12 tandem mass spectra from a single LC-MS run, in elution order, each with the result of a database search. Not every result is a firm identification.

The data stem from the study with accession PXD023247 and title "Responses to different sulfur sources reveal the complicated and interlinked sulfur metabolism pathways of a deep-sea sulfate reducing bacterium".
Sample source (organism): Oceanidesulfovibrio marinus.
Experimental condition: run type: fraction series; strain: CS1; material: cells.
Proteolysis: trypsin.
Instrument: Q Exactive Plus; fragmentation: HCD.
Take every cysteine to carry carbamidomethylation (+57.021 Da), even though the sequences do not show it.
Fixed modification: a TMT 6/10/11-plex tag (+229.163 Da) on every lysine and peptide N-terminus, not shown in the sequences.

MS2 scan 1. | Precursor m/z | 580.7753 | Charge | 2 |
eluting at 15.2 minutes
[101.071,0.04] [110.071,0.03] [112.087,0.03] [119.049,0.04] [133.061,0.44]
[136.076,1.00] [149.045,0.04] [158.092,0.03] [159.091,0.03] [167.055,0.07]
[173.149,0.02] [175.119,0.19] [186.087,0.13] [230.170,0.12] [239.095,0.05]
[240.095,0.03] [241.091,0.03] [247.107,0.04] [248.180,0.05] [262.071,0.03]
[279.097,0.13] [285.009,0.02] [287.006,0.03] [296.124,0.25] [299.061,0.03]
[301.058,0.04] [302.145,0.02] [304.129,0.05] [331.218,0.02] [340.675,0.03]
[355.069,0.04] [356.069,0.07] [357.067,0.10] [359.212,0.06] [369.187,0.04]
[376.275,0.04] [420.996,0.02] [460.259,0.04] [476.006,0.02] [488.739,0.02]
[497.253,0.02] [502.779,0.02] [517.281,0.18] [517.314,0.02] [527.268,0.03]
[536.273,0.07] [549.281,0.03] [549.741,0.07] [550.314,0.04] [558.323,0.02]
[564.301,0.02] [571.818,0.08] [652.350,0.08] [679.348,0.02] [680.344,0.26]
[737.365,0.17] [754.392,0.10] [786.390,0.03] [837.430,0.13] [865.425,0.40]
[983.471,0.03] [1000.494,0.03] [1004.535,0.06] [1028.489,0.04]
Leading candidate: ETGYGQYN
Certainty: secure, 99%
PTMs: only the fixed ones
Explained intensity: 65%
Protein: ABC transporter substrate-binding protein (DQK91_19555, A0A6P1ZEQ2)
Protein positions: 431-438
Cleavage: one end was not made by the enzyme
Matched peaks:
y(1): 133.061
y(2): 296.124
b(1): 359.212
b(2): 460.259
b(3): 517.281
b(4): 680.344
b(5): 737.365
b(6): 865.425
b(7): 1028.489
y(2)-NH3: 279.097
a(1): 331.218
a(4): 652.350
a(6): 837.430
a(7): 1000.494
internal GQ-CO: 158.092
internal GQ: 186.087
imm Q: 101.071
imm Y: 136.076
tag ion: 230.170

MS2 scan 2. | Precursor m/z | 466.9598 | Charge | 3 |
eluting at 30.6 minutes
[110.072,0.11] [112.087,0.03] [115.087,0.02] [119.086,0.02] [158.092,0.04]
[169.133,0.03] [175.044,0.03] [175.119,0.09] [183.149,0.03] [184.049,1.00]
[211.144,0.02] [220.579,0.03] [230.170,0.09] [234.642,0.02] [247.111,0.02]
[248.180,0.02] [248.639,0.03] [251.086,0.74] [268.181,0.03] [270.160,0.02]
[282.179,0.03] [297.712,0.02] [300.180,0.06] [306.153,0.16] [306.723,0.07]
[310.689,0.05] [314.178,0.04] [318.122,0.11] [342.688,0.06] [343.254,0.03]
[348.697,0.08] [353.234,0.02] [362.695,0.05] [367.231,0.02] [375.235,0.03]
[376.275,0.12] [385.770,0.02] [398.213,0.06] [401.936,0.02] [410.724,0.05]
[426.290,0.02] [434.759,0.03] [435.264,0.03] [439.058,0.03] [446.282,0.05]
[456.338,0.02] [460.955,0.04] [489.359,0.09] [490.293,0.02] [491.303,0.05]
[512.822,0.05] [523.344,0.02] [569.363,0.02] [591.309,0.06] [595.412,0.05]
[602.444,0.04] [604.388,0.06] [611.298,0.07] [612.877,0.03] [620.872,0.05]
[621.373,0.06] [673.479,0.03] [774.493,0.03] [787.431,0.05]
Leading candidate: EHDIALLK with an M+2 precursor
Certainty: secure, 98%
PTMs: only the fixed ones
Explained intensity: 19%
Protein: Serine protease (DQK91_16920, A0A6P1ZEB2)
Protein positions: 84-91
Matched peaks:
y(1): 376.275
y(2): 489.359
y(3): 602.444
y(4): 673.479
b(2)²⁺: 248.639
b(3): 611.298
b(3)²⁺: 306.153
b(4)²⁺: 362.695
b(5)²⁺: 398.213
imm H: 110.072
tag ion: 230.170

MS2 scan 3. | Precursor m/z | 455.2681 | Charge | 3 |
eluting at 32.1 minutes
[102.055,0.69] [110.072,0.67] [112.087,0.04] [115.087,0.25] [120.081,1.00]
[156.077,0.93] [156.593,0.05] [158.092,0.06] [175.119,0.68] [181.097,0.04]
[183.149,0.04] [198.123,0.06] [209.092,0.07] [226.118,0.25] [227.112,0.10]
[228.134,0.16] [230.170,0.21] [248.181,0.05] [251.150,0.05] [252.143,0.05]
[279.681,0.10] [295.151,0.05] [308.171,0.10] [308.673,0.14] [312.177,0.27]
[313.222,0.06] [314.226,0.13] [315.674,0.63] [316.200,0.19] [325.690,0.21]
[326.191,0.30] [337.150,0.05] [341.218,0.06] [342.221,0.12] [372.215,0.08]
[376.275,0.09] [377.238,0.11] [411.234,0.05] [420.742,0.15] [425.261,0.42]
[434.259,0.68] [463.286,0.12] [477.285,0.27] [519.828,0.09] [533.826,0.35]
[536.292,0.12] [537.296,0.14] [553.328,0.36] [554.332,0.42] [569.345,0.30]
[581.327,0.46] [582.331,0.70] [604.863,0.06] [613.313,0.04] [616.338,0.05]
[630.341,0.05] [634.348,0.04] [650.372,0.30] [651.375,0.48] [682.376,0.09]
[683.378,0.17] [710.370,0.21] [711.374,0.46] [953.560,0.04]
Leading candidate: REDIPLLAAH
Certainty: secure, 99%
PTMs: only the fixed ones
Explained intensity: 32%
Protein: Sigma-54-dependent Fis family transcriptional regulator (DQK91_04285, A0A6P1ZKP6)
Protein positions: 318-327
Cleavage: one end was not made by the enzyme
Matched peaks:
y(1): 156.077
y(2): 227.112
y(4): 411.234
b(3): 630.341
b(3)²⁺: 315.674
b(4)²⁺: 372.215
b(5)²⁺: 420.742
b(6): 953.560
b(6)²⁺: 477.285
b(7)²⁺: 533.826
b(8)²⁺: 569.345
b(9)²⁺: 604.863
b(3)-NH3: 613.313
imm E: 102.055
imm H: 110.072
imm R-NH3: 112.087
tag ion: 230.170

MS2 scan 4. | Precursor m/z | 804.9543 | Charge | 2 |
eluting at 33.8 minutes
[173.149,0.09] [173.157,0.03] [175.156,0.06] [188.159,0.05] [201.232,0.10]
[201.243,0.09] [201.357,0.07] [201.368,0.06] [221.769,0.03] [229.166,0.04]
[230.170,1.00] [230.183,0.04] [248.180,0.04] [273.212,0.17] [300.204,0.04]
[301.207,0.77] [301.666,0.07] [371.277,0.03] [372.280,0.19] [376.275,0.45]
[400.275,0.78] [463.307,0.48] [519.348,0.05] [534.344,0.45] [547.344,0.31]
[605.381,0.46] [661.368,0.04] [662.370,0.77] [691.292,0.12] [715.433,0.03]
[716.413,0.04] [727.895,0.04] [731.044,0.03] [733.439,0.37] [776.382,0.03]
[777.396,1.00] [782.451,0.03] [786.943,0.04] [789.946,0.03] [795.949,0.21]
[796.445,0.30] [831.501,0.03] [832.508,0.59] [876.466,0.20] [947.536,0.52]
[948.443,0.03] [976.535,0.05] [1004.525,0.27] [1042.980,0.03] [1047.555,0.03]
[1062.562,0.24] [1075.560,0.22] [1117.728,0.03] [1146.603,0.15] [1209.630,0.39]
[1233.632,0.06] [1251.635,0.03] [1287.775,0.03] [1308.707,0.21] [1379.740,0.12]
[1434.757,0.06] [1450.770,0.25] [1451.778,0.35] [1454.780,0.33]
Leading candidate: AVFDDVQAASK
Certainty: secure, 99%
PTMs: only the fixed ones
Explained intensity: 81%
Protein: FAD-binding protein (DQK91_10490, A0A6P1ZFW2)
Protein positions: 225-235
Cleavage: one end was not made by the enzyme
Matched peaks:
y(1): 376.275
y(2): 463.307
y(3): 534.344
y(4): 605.381
y(5): 733.439
y(6): 832.508
y(7): 947.536
y(8): 1062.562
y(9): 1209.630
y(10): 1308.707
b(1): 301.207
b(2): 400.275
b(3): 547.344
b(4): 662.370
b(5): 777.396
b(6): 876.466
b(7): 1004.525
b(8): 1075.560
b(9): 1146.603
b(10): 1233.632
y(5)-H2O: 715.433
y(5)-NH3: 716.413
a(1): 273.212
a(2): 372.280
a(3): 519.348
a(7): 976.535
prec-H2O²⁺: 795.949
prec-NH3²⁺: 796.445
tag ion: 230.170

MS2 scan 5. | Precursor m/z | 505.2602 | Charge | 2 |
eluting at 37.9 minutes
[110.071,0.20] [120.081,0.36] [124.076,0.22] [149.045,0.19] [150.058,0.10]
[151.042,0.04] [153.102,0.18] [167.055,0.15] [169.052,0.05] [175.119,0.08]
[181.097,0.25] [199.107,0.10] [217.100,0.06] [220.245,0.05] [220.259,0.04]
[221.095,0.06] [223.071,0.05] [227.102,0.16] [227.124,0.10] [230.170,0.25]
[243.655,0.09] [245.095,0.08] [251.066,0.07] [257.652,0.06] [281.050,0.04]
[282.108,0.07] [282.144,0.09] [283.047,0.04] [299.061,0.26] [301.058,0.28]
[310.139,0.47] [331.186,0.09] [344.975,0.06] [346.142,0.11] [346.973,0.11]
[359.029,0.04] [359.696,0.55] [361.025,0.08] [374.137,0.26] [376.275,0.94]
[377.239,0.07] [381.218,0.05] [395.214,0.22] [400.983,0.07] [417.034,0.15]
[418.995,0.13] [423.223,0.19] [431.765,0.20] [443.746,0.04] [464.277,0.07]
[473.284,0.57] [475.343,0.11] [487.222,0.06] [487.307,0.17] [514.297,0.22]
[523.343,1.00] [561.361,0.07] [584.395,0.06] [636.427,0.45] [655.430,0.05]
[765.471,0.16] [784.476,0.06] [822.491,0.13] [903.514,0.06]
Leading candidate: FHFGAAM
Certainty: uncertain, 60%
Matched peaks:
y(1): 150.058
y(2): 221.095
b(1): 377.239
b(2): 514.297
b(4)²⁺: 359.696
b(5)²⁺: 395.214
imm H: 110.071
imm F: 120.081
tag ion: 230.170

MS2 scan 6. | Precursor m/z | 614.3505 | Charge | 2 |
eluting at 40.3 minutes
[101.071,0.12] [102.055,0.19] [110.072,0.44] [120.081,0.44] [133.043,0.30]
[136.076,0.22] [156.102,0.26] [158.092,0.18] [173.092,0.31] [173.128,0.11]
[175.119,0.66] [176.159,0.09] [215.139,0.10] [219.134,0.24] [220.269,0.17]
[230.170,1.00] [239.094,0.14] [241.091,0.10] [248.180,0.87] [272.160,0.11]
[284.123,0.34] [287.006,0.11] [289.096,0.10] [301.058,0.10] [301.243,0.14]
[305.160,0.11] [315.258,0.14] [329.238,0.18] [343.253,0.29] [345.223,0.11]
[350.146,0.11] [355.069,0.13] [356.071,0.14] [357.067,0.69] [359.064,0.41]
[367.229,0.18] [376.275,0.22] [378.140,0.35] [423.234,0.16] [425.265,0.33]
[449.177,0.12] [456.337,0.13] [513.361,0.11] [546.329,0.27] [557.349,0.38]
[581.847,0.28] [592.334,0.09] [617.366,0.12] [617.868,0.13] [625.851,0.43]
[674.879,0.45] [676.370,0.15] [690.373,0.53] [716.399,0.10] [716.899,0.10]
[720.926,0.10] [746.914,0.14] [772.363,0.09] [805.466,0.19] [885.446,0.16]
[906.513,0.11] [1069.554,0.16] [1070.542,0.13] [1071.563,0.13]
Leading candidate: LLGYETFR
Certainty: secure, 99%
PTMs: only the fixed ones
Explained intensity: 28%
Protein: Large ribosomal subunit assembly factor BipA (typA, A0A6P1ZH34)
Protein positions: 469-476
Cleavage: one end was not made by the enzyme
Matched peaks:
y(1): 175.119
y(3): 423.234
y(6): 772.363
y(7): 885.446
b(1): 343.253
b(2): 456.337
b(3): 513.361
b(5): 805.466
b(6): 906.513
y(1)-NH3: 158.092
y(2)-NH3: 305.160
a(1): 315.258
imm E: 102.055
imm F: 120.081
imm Y: 136.076
tag ion: 230.170

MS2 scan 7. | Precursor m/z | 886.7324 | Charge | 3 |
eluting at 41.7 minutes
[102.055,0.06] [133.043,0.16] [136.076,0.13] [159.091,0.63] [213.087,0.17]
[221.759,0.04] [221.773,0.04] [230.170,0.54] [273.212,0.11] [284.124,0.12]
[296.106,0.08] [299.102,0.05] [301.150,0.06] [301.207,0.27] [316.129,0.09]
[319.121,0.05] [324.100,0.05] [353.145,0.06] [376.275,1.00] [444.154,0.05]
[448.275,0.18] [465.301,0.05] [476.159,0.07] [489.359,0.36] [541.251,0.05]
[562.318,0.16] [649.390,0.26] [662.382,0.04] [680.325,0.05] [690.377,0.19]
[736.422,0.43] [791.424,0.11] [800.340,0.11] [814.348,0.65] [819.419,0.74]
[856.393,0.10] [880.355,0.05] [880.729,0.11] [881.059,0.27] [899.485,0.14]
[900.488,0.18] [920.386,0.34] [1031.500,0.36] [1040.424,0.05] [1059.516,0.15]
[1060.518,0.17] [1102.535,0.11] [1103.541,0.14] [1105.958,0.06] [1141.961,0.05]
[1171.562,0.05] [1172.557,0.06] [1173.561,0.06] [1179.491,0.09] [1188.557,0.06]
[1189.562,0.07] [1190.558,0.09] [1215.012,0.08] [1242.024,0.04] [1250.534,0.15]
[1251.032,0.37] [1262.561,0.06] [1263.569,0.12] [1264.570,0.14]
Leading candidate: AFNQEPDACWECYSCIK and a sodium ion in place of a proton (+21.982 Da), position not fixed by the fragments
Certainty: probable, 90%
Protein: Adenylyl-sulfate reductase subunit beta (aprB, A0A6P1ZM66)
Protein positions: 39-55
Matched peaks:
y(1): 376.275
y(2): 489.359
y(3): 649.390
y(4): 736.422
y(5): 899.485
y(6): 1059.516
y(10)²⁺: 814.348
y(12)²⁺: 920.386
y(15)²⁺: 1105.958
y(16)²⁺: 1179.491
b(1): 301.207
b(2): 448.275
b(3): 562.318
b(4): 690.377
b(5): 819.419
b(7): 1031.500
b(8): 1102.535
b(9): 1262.561
y(14)-NH3²⁺: 1040.424
a(1): 273.212
a(4): 662.382
a(5): 791.424
prec-H2O³⁺: 880.729
prec-NH3³⁺: 881.059
internal PD: 213.087
internal PDA: 284.124
internal CY-CO: 296.106
internal CY: 324.100
internal PDAC: 444.154
imm E: 102.055
imm C(cam): 133.043
imm Y: 136.076
imm W: 159.091
tag ion: 230.170
y(6) 13C: 1060.518
b(8) 13C: 1103.541

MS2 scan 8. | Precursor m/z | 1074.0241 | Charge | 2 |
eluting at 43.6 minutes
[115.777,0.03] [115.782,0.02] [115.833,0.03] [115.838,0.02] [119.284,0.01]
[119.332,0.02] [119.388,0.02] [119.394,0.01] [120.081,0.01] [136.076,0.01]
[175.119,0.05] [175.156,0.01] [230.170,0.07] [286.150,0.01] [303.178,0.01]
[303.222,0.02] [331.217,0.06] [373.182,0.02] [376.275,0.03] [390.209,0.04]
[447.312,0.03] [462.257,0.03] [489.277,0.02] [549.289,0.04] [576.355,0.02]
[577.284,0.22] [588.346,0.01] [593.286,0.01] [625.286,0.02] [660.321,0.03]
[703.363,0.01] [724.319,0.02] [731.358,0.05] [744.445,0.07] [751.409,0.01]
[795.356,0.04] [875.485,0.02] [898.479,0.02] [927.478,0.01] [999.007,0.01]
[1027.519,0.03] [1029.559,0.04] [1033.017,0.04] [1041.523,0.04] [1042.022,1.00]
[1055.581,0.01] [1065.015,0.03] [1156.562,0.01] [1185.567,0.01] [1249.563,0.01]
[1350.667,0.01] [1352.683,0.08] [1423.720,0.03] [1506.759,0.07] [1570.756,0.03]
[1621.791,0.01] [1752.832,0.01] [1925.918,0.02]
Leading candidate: TMDM(ox)APVEEFYVVSQR
Certainty: secure, 99%
PTMs: oxidation on M4
Explained intensity: 80%
Protein: DUF4198 domain-containing protein (DQK91_18590, A0A6P1ZCS2)
Protein positions: 53-68
Cleavage: one end was not made by the enzyme
Matched peaks:
y(1): 175.119
y(2): 303.178
y(3): 390.209
y(4): 489.277
y(5): 588.346
y(6): 751.409
y(7): 898.479
y(8): 1027.519
y(9): 1156.562
y(11): 1352.683
y(12): 1423.720
y(13): 1570.756
b(1): 331.217
b(2): 462.257
b(3): 577.284
b(4): 724.319
b(5): 795.356
b(9): 1249.563
y(2)-NH3: 286.150
y(3)-NH3: 373.182
y(12)-H2O²⁺: 703.363
y(13)-CH4SO: 1506.759
y(14)-CH4SO: 1621.791
y(15)-CH4SO: 1752.832
b(4)-CH4SO: 660.321
b(5)-CH4SO: 731.358
b(7)-CH4SO: 927.478
b(9)-CH4SO: 1185.567
a(1): 303.222
a(3): 549.289
prec-CH4SO²⁺: 1042.022
prec-H2O²⁺: 1065.015
imm F: 120.081
imm Y: 136.076
tag ion: 230.170

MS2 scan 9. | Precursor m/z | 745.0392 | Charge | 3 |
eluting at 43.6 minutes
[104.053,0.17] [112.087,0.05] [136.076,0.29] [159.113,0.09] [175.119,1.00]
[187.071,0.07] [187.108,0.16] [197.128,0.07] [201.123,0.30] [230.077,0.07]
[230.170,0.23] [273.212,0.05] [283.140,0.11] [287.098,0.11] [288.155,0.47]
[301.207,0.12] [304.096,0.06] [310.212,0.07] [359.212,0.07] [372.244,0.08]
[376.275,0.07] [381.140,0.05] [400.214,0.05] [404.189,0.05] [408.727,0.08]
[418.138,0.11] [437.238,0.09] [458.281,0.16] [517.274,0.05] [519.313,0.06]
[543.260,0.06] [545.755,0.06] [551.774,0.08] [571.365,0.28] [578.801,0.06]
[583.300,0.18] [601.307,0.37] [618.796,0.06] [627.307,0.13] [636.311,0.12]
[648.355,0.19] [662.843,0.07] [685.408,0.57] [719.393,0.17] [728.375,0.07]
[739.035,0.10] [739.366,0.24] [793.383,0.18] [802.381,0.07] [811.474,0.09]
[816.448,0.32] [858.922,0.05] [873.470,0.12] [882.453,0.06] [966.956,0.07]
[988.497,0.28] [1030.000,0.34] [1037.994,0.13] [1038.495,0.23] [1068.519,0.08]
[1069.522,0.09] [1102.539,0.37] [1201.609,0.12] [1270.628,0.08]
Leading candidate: unassigned

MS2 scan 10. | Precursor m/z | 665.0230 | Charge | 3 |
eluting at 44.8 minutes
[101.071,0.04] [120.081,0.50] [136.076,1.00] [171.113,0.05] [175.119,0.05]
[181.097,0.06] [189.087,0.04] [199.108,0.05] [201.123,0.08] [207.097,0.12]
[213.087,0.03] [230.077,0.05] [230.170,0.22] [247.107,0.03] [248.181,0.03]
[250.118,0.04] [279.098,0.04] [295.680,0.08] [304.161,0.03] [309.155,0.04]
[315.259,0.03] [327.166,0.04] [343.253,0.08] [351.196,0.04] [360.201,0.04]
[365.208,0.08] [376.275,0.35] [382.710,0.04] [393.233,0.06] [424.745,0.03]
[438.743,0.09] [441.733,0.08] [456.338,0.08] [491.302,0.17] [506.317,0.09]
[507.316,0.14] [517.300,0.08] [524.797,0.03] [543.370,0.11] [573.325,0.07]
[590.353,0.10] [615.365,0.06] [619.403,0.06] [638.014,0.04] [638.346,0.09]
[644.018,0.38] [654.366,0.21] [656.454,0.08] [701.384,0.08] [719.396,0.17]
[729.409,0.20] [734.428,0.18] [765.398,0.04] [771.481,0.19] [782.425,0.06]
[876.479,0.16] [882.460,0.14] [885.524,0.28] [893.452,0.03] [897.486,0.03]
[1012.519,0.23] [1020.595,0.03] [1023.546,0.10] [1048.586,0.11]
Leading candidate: YLLDYDPTQYDK with an M+1 precursor
Certainty: probable, 90%
PTMs: only the fixed ones
Explained intensity: 41%
Matched peaks:
y(1): 376.275
y(2): 491.302
y(3): 654.366
y(4): 782.425
b(1): 393.233
b(2): 506.317
b(3): 619.403
b(4): 734.428
b(5): 897.486
b(6): 1012.519
y(4)-NH3: 765.398
y(4)-H2O²⁺: 382.710
internal PTQ-H2O: 309.155
internal PTQ: 327.166
imm Q: 101.071
imm Y: 136.076
tag ion: 230.170
b(2) 13C: 507.316

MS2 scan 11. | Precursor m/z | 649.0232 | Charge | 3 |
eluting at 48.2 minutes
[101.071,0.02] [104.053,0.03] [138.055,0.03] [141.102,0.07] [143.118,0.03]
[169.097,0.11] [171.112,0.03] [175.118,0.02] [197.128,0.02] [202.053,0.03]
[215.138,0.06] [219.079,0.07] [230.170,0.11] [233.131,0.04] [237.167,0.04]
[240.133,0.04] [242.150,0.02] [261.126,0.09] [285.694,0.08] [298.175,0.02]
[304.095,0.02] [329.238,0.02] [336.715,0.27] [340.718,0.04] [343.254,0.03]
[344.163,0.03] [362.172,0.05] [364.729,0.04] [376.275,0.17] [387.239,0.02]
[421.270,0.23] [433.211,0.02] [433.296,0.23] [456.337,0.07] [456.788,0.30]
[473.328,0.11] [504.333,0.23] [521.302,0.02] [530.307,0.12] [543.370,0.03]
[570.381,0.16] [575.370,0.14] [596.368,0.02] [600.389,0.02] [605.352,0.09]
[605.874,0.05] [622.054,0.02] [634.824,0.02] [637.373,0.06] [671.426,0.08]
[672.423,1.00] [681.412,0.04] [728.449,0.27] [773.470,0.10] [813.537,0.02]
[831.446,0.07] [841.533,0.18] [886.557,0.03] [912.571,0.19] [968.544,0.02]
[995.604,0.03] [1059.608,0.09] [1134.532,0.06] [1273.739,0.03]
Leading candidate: FLDPEMN(deam)GIQPPK
Certainty: favoured, 65%
Matched peaks:
y(1): 376.275
y(2): 473.328
y(2)²⁺: 237.167
y(3): 570.381
y(3)²⁺: 285.694
b(3): 605.352
b(5): 831.446
b(8): 1134.532
y(4)-NH3: 681.412
imm Q: 101.071
imm M: 104.053
tag ion: 230.170

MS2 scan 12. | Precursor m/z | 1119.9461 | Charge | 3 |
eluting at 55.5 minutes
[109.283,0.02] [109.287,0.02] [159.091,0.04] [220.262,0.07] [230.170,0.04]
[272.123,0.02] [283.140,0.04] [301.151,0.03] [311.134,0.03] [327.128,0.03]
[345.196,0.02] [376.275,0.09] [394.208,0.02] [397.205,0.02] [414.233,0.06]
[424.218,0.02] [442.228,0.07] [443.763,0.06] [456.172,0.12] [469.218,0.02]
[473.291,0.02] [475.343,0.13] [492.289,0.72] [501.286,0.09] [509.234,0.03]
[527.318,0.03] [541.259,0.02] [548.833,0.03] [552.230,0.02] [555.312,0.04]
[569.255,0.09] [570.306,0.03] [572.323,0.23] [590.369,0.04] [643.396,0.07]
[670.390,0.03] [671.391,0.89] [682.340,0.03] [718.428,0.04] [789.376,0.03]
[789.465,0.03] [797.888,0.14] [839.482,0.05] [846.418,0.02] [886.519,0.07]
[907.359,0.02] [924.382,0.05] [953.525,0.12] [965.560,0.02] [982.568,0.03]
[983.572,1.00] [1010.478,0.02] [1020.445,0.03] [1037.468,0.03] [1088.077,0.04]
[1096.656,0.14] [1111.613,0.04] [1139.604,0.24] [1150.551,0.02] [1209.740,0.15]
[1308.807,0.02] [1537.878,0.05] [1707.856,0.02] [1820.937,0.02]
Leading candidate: N(deam)GVAVPANWPDNELIGNGVIIPPAQDVK with an M+1 precursor
Certainty: probable, 90%
PTMs: deamidation on N1
Explained intensity: 83%
Protein: Peroxiredoxin (DQK91_00535, A0A6P1ZPG7)
Protein positions: 166-193
Matched peaks:
y(1): 376.275
y(2): 475.343
y(3): 590.369
y(4): 718.428
y(5): 789.465
y(6): 886.519
y(6)²⁺: 443.763
y(7): 983.572
y(7)²⁺: 492.289
y(8): 1096.656
y(8)²⁺: 548.833
y(9): 1209.740
y(10): 1308.807
b(1): 345.196
b(3): 501.286
b(4): 572.323
b(5): 671.391
b(7): 839.482
b(8): 953.525
b(9): 1139.604
b(14): 1707.856
b(15): 1820.937
y(7)-H2O: 965.560
a(3): 473.291
a(5): 643.396
a(9): 1111.613
internal PAN: 283.140
internal PDN: 327.128
internal PPAQ: 394.208
internal PDNE: 456.172
internal PANW: 469.218
internal PPAQD: 509.234
internal PDNEL: 569.255
internal PDNELI: 682.340
imm W: 159.091
tag ion: 230.170